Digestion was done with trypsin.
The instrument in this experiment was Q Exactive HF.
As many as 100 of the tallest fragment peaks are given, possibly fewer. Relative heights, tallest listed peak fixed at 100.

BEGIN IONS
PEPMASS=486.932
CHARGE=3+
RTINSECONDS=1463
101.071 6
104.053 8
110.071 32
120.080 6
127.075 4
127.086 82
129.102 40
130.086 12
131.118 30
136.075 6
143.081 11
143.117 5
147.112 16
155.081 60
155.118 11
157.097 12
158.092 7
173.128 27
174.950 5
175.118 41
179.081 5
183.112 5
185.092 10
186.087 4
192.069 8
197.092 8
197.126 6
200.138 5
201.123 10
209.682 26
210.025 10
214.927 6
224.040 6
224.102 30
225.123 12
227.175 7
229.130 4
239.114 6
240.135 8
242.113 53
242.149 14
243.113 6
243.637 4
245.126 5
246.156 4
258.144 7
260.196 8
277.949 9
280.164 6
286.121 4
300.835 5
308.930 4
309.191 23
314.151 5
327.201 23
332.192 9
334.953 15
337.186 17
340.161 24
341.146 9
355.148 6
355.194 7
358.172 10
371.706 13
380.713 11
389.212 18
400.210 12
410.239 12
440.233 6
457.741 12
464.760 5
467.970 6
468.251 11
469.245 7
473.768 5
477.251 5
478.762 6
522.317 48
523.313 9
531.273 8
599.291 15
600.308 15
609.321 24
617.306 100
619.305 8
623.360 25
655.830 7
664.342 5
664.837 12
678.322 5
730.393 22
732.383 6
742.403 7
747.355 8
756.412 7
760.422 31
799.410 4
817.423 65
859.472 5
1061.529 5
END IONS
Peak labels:
  175.118 y1+ +R
  522.317 y4+ +PLH
  623.360 y5+ +T
  760.422 y6+ +H
  380.713 y6++
  473.768 y8++ +SV
  1061.529 y9+ +D
  531.273 y9++
  609.321 y11++ +GV
  242.149 b2+ +LQ
  600.308 b6+
  469.245 b9++ +VHT
  158.092 y1-NH3+
  742.403 y6-H2O+
  371.706 y6-H2O++
  464.760 y8-H2O++
  664.342 y12-H2O++
  664.837 y12-NH3++
  225.123 b2-NH3+
  101.071 imm. Q
  110.071 imm. H
Peptide: LQGVDSVHTPLHR
ID confidence: very strong
Modifications: none | Molecular formula: C63H103N21O19 | Monoisotopic mass: 1457.7739 Da | Explained intensity: 23% | Cleavages seen: 8 of 12 | Observed mass: 1457.774 Da | Stretches of unproven order: L1-Q2, G3-V4, P10-H12
Further peaks fit a co-eluting peptide: GPSIMPGGQK (2+, m/z 486.25): y1+ 147.112, b2+ 155.081, b3+ 242.113, y3+ 332.192, y4+ 389.212, y6+ 617.306, y7+ 730.393, y8+ 817.423